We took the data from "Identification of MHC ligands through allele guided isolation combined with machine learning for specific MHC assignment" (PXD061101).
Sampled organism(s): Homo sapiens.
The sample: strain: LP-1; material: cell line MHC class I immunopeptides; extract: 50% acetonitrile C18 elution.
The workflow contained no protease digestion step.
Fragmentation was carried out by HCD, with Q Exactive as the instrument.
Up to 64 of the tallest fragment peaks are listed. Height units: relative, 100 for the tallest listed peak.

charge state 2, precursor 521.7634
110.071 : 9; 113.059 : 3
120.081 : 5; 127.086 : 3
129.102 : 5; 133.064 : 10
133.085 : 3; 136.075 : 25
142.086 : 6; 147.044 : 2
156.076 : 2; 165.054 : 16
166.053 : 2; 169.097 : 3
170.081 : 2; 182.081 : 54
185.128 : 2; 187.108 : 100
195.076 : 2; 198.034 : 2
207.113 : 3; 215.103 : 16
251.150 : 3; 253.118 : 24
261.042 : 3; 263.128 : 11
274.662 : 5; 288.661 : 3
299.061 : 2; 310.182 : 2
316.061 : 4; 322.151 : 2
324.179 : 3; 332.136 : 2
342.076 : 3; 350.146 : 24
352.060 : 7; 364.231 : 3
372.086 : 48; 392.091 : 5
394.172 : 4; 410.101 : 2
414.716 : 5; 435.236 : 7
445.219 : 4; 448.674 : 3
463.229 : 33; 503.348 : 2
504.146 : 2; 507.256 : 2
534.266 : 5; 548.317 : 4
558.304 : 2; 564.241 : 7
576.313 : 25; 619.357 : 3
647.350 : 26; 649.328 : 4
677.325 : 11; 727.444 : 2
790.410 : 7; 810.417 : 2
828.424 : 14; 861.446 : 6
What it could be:
- DVPDHIIAY | firm
Modified residues: none
Calculated mass: 1041.5131 Da
Error: -0.8 ppm
From protein: Sickle tail protein homolog (KIAA1217, Q5T5P2)
Protein positions: 416-424
Organism: Homo sapiens
Neutral mass: 1041.512 Da
Order not shown by the fragments: D1-V2, P3-H5
Matched peaks: 182.081: y1 +Y, 253.118: y2 +A, 828.424: y7, 414.716: y7++, 215.103: b2 +DV, 564.241: b5 +PDH, 677.325: b6 +I, 790.410: b7 +I, 861.446: b8 +A, 810.417: y7-H2O, 187.108: a2, 649.328: a6, 185.128: internal IA, 251.150: internal HI, 350.146: internal PDH, 364.231: internal HII, 463.229: internal PDHI, 576.313: internal PDHII, 647.350: internal PDHIIA, 110.071: H immonium, 136.075: Y immonium